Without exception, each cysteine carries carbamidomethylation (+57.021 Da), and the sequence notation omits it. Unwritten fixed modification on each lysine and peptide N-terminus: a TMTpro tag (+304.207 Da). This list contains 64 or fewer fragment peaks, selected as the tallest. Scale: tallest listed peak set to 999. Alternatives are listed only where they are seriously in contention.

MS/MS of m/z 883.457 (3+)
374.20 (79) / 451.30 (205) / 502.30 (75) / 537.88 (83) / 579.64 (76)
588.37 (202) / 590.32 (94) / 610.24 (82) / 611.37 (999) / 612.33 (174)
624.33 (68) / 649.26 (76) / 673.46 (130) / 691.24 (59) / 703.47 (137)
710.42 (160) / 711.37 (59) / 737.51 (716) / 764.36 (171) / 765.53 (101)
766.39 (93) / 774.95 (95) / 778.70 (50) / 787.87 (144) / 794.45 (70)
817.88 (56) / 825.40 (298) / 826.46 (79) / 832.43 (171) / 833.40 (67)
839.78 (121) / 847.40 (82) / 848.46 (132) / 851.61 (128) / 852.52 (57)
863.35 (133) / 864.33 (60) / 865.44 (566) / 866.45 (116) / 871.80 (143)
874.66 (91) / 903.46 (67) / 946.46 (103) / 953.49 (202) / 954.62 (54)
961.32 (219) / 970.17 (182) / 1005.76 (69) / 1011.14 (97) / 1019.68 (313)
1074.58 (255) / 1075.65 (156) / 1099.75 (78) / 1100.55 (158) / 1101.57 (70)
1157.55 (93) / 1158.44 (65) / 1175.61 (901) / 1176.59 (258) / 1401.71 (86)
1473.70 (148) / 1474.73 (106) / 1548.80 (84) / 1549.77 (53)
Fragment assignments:
y1+ 451.30
b7++ 537.88
b8++ 588.37
b3+ 590.32
y2+ 611.37
y2+ isotope 612.33
y7++ 624.33
b4+ 703.47
y3+ 710.42
y3+ isotope 711.37
y9++ 737.51
b11++ 774.95
y10++ 787.87
y4+ 825.40
y4+ isotope 826.46
b5+ 832.43
b5+ isotope 833.40
b12++ 848.46
b13-H2O++ 903.46
b6+ 946.46
y5+ 953.49
y5+ isotope 954.62
b14++ 970.17
b15++ 1019.68
b7+ 1074.58
b7+ isotope 1075.65
b16++ 1099.75
y6+ 1100.55
y6+ isotope 1101.57
b8+ 1175.61
b8+ isotope 1176.59
b10+ 1401.71
y9+ 1473.70
y9+ isotope 1474.73
b11+ 1548.80
b11+ isotope 1549.77
Sequence: DGLLENQTPEFFQDVCK [very strong]
PTMs: only the fixed ones
Molecular formula: C105[13C]14H184N24[15N]4O37S
Monoisotopic mass: 2647.3449 Da
Intensity explained: 69%
Bonds covered: 13 of 16
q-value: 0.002
Residues the ladder does not order: D1-L3, P9-E10

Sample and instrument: The specimen is from Homo sapiens. Conditions of this sample: strain: HEK293; material: streptavidin pulldown of cell lysate; extract: biotinylated proteins (BASU proximity labelling, streptavidin enrichment); mixed conditions: ZIKV sfRNA-BoxB or control RNA motif, Zika virus or mock infection. Protease: trypsin. Peptides were fragmented with CID and the spectra were recorded on Q Exactive HF. The fragment scans are low resolution (about ±0.5 m/z).